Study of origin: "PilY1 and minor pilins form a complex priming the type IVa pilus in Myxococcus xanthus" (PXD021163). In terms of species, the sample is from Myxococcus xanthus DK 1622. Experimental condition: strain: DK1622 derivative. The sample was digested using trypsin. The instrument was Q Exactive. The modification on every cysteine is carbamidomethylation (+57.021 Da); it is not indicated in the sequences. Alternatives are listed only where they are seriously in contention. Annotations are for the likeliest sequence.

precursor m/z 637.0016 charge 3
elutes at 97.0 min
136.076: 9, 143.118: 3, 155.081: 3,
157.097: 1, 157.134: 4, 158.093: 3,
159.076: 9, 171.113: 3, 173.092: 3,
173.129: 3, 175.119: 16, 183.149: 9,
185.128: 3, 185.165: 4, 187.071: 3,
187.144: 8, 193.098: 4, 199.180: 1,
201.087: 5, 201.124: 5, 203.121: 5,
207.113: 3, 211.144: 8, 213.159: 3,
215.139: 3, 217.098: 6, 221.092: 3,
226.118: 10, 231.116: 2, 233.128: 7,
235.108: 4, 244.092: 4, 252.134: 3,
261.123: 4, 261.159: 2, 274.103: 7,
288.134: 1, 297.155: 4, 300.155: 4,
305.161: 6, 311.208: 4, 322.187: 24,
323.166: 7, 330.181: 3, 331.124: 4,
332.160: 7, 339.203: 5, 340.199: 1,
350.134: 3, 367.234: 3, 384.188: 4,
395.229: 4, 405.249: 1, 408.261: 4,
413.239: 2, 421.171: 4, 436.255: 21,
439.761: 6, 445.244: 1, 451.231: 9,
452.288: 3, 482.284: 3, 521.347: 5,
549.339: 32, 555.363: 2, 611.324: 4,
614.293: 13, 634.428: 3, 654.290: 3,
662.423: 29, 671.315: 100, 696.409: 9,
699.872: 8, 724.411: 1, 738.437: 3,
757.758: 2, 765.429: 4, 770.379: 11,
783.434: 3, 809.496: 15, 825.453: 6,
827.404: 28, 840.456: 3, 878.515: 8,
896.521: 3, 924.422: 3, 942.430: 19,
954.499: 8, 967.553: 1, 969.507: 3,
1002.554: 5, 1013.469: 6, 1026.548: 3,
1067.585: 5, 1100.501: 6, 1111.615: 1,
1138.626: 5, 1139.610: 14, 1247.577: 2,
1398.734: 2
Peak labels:
y1	175.119
y2	322.187
y3	451.231
y3++	226.118
y4	614.293
y5	671.315
y6	770.379
y7	827.404
y8	942.430
y9	1013.469
y10	1100.501
y11	1247.577
b2	211.144
b5	436.255
b6	549.339
b7	662.423
b8	809.496
b9	896.521
b10	967.553
b12	1139.610
y1-NH3	158.093
y2-NH3	305.161
y5-NH3	654.290
y8-H2O	924.422
b9-H2O	878.515
a2	183.149
a5	408.261
a6	521.347
a7	634.428
a12	1111.615
internal PG	155.081
internal GV	157.097
internal AI-CO	157.134
internal SA	159.076
internal AI	185.128
internal AD	187.071
internal GY-CO	193.098
internal FS-CO	207.113
internal FS-H2O	217.098
internal GY	221.092
internal FS	235.108
internal ADG	244.092
internal PPG	252.134
internal LF	261.159
internal SAD	274.103
internal SADG	331.124
internal PGAI	339.203
internal GYE	350.134
internal FSAD	421.171
internal PGAIL	452.288
imm Y	136.076
Top hit: IPPGAILFSADGVGYEFR (confidence 99%)
Modifications: none
Molecular formula: C90H133N21O25
Calculated mass: 1907.9781 Da
Explained intensity: 72%
Bonds covered: 14 of 17
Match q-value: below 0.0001
Neutral mass: 1907.983 Da
Residues whose order the peaks leave open: I1-P2, P3-A5